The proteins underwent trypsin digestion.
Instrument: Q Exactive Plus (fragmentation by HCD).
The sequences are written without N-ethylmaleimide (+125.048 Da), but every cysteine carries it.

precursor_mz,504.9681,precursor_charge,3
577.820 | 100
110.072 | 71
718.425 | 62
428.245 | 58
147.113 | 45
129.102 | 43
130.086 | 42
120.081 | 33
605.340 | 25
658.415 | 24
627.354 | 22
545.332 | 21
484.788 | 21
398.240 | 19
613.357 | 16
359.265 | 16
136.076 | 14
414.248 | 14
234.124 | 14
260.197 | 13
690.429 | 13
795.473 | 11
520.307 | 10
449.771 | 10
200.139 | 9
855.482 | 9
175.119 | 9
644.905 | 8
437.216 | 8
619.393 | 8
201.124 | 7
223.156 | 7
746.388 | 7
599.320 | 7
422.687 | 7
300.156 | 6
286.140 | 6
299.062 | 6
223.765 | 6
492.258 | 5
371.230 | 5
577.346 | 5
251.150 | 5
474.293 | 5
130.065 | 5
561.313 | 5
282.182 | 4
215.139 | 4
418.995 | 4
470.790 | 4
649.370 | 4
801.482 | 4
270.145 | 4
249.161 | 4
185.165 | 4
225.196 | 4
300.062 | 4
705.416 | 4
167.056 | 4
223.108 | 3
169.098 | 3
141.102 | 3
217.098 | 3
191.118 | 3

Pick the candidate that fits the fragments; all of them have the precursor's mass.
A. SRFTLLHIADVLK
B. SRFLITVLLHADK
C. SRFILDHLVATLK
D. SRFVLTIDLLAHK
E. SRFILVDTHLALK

A. Matching b and y ions: 17 for A, 4 for B, 3 for C, 1 for D and 3 for E.

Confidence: very strong
Peaks accounted for: y1 +K (147.113); y2 +L (260.197); y3 +V (359.265); y4 +D (474.293); y5 +A (545.332); y6 +I (658.415); y7 +H (795.473); y7++ (398.240); b4 (492.258); b5 +L (605.340); b6 +L (718.425); b7 +H (855.482); b7++ (428.245); b8++ +I (484.788); b9++ +A (520.307); b10++ +D (577.820); b11++ +V (627.354); y1-H2O (129.102); y1-NH3 (130.086); a5 (577.346); a6 (690.429); TL internal (215.139); LH-CO internal (223.156); LH internal (251.150); ADV internal (286.140); IAD internal (300.156); HIAD internal (437.216); imm H (110.072); imm F (120.081)